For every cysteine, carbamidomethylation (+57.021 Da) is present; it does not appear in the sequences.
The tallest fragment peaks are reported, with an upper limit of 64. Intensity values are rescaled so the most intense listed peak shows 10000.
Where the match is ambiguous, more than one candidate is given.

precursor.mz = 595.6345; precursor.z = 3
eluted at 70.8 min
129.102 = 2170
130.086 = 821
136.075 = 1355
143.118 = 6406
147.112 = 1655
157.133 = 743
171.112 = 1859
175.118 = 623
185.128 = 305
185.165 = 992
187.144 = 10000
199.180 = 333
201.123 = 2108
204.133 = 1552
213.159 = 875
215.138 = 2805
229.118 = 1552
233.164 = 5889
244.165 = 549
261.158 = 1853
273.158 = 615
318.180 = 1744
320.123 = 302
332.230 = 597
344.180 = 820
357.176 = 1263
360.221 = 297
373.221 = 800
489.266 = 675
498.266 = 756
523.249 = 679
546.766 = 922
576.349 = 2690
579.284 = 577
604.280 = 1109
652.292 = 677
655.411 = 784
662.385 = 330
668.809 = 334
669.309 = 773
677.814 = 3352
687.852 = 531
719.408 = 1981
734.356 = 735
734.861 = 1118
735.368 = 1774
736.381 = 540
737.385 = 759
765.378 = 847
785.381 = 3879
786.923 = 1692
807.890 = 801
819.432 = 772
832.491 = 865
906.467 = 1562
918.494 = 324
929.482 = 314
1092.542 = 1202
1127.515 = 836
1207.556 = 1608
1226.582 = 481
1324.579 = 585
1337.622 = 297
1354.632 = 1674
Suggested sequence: GIFIFDGESNEPFKGK
How sure: secure
Not ruled out: none
Precursor error: +2.0 ppm
Share of listed intensity explained: 41%
Backbone bonds with an ion: 11 of 15
Taxon: Nasonia vitripennis
Neutral mass: 1783.882 Da
Order not fixed by the main ion series: G1-I2, G7-E8, N10-E11, P12-F13
Marked peaks:
129.102  y1-H2O+
130.086  y1-NH3+
143.118  a2+
147.112  y1+
171.112  b2+
204.133  y2+
318.180  b3+
320.123  internal FDG
332.230  y3+
373.221  internal PFK
546.766  y10++
576.349  y5+
604.280  y11++
668.809  y12-H2O++
669.309  y12-NH3++
677.814  y12++
734.356  y13++
734.861  y13++ isotope
735.368  y13++ 2nd isotope
807.890  y14++
819.432  y7+
906.467  y8+
1207.556  y11+
1354.632  y12+

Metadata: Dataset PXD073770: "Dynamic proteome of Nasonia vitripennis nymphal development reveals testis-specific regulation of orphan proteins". Biological source: Nasonia vitripennis. Protease used: trypsin. Mass spectrometer used: Q Exactive HF.